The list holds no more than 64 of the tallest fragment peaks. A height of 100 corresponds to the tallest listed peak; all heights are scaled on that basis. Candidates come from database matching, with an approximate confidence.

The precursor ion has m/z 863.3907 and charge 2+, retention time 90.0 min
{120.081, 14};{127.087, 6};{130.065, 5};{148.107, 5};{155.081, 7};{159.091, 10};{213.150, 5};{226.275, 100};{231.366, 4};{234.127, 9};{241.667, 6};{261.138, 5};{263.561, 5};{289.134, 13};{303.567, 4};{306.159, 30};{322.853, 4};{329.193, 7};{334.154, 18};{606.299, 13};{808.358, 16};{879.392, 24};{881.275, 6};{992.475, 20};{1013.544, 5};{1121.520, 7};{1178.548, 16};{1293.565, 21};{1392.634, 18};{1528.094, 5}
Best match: WFVDGELASDYNGPR
Confidence: probable
Chemical formula: C78H108N20O25; Precursor mass error: -7.3 ppm; Intensity explained: 55%; Cleavages seen: 9 of 14; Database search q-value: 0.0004; Protein match: Protein disulfide-isomerase (PDI, O48949); Order not shown by the fragments: W1-F2, S9-D10, Y11-N12, G13-R15
Interpreted peaks:
{120.081, 14} imm F;{127.087, 6} internal GP-CO;{130.065, 5} ?;{148.107, 5} ?;{155.081, 7} internal GP;{159.091, 10} imm W;{213.150, 5} ?;{226.275, 100} ?;{231.366, 4} ?;{234.127, 9} ?;{241.667, 6} ?;{261.138, 5} ?;{263.561, 5} ?;{289.134, 13} ?;{303.567, 4} ?;{306.159, 30} a2;{322.853, 4} ?;{329.193, 7} y3;{334.154, 18} b2;{606.299, 13} y5;{808.358, 16} y7;{879.392, 24} y8;{881.275, 6} ?;{992.475, 20} y9;{1013.544, 5} ?;{1121.520, 7} y10;{1178.548, 16} y11;{1293.565, 21} y12;{1392.634, 18} y13;{1528.094, 5} ?

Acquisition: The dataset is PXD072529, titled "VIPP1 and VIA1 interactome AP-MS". Organisms in this study: Synechocystis sp. PCC 6803 and Chlamydomonas reinhardtii. Experimental condition: extract: co-immunoprecipitation eluate, in-gel trypsin digest. Protein digestion was performed with trypsin. Tandem mass spectra were obtained by HCD.